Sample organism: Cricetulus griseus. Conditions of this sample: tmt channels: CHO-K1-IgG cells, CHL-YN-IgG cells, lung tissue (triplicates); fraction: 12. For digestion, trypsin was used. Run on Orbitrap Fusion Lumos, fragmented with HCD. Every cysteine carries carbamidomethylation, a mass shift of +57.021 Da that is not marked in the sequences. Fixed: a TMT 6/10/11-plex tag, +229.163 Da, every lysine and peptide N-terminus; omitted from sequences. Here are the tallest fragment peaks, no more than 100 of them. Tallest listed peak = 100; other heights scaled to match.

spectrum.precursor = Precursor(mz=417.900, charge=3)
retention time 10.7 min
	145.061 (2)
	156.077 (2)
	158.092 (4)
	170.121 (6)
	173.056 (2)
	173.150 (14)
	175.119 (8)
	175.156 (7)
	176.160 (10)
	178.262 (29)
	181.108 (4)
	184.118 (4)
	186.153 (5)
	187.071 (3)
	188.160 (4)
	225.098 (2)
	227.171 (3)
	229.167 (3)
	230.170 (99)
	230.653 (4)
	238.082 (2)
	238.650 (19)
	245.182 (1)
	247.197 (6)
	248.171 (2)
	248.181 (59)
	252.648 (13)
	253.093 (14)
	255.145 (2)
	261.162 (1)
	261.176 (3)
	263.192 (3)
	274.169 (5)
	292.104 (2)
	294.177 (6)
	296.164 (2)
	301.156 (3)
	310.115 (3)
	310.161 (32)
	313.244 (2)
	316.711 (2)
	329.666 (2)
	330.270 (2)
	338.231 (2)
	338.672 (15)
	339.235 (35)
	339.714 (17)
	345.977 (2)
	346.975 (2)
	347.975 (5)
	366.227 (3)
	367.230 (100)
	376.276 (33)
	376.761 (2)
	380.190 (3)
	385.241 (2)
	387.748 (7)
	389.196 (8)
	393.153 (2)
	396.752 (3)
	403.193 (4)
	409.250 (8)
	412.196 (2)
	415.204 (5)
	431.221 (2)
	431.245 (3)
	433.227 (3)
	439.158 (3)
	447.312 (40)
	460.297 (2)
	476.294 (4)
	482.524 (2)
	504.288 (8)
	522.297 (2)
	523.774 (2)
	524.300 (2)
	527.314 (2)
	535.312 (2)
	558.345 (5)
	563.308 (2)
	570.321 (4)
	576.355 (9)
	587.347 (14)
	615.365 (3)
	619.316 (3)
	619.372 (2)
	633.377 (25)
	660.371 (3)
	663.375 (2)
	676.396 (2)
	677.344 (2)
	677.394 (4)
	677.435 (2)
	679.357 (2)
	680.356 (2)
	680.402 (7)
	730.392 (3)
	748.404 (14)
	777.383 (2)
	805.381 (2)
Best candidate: HHDGEAK
Conf.: very strong
Calculated mass: 1250.6773 Da; Bond coverage: 6 of 6; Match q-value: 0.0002; Observed mass: 1250.678 Da; Residues whose order the peaks leave open: none
Peaks accounted for:
376.28,y1
447.31,y2
576.36,y3
633.38,y4
748.40,y5
367.23,b1
184.12,b1 2+
504.29,b2
252.65,b2 2+
619.32,b3
310.16,b3 2+
338.67,b4 2+
805.38,b5
403.19,b5 2+
558.35,y3-H2O
615.37,y4-H2O
730.39,y5-H2O
301.16,b3-H2O 2+
329.67,b4-H2O 2+
339.24,a1
476.29,a2
777.38,a5
145.06,int. DG-CO
173.06,int. DG
187.07,int. GE
225.10,int. HD-CO
253.09,int. HD
310.12,int. HDG
439.16,int. HDGE
230.17,tag ion